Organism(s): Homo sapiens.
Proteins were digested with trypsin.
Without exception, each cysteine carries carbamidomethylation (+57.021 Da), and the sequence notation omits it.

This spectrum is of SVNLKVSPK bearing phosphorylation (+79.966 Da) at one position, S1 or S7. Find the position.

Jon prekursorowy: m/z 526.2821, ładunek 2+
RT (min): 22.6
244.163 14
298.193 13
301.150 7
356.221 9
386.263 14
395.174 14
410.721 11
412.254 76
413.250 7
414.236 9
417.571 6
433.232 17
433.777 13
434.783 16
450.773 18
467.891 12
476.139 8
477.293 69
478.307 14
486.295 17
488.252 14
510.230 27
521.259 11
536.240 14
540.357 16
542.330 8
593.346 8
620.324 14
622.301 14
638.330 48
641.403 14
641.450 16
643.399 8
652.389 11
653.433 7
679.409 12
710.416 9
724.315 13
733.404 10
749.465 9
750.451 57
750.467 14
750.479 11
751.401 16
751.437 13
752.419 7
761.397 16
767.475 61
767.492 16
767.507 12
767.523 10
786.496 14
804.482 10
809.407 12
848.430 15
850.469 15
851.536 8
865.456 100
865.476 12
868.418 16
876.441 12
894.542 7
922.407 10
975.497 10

Compatible with y4 at 510.230, y5 at 638.330 and y7 at 865.456: S7. Not compatible: S1. The site turns out to be S7: SVNLKVS(ph)PK.

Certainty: 99%
Labelled peaks: y2 244.163, b3 301.150, y4-98 412.254, b4 414.236, y7(2+) 433.232, y8-98(2+) 433.777, parent-98(2+) 477.293, y4 510.230, y5-98 540.357, b5 542.330, y5-18 620.324, y5 638.330, b6 641.403, y6-98 653.433, b7-98 710.416, y6-18 733.404, y6 751.401, y7-98 767.475, y7-17 848.430, y7 865.456